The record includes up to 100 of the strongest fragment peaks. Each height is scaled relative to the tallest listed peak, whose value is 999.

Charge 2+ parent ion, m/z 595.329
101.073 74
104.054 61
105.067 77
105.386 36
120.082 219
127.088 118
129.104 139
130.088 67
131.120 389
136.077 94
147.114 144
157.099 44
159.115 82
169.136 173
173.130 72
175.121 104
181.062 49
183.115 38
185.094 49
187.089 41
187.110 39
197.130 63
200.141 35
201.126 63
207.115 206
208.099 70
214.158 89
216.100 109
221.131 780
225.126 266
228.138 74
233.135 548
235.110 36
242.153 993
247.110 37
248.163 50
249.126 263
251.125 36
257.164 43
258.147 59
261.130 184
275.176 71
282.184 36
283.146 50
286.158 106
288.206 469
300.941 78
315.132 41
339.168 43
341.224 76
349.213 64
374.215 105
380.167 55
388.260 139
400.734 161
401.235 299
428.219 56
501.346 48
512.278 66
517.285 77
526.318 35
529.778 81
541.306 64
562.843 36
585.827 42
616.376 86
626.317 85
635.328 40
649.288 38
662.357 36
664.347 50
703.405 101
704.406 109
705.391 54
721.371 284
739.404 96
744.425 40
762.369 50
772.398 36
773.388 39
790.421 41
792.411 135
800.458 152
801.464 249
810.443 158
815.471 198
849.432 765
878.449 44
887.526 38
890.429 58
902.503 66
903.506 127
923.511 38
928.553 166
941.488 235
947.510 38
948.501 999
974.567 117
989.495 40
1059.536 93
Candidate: LQVGAGFNDIR
Confidence in the match: 99%
Also possible: nothing close
PTMs: none
Elemental formula: C52H84N16O16
Calculated monoisotopic mass: 1188.6251 Da
Explained intensity: 36%
Bonds covered: 7 of 10
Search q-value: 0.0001
Protein: Isopentenyl-diphosphate delta-isomerase (fni, A0AB35FYX6)
Protein positions: 27-37
Neutral mass: 1188.643 Da
Order taken from the database: L1-Q2, F7-D9
Peak labels:
- 948.50: y9
- 242.15: b2
- 849.43: y8
- 288.21: y2
- 721.37: y6
- 225.13: b2-NH3
- 120.08: immonium F
- 792.41: y7
- 175.12: y1
- 1059.54: y10-NH3
- 214.16: a2
- 529.78: y10-H2O(2+)
- 341.22: b3
- 101.07: immonium Q
- 228.14: int(VGA)
- 664.35: y5
Probably co-isolated: TFMAINYTTK, charge 2, m/z 595.31; its peaks: y1 147.11, y2 248.16, b2 249.13, y3 349.21, b3 380.17, y4 512.28, y5 626.32, y6 739.40, y7 810.44, y8 941.49

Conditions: Experimental condition: material: bacterial cells; medium: meat simulation medium; time: exponential growth phase. Enzyme: trypsin. The peptide ions were fragmented by HCD; the mass spectrometer was Q Exactive HF-X.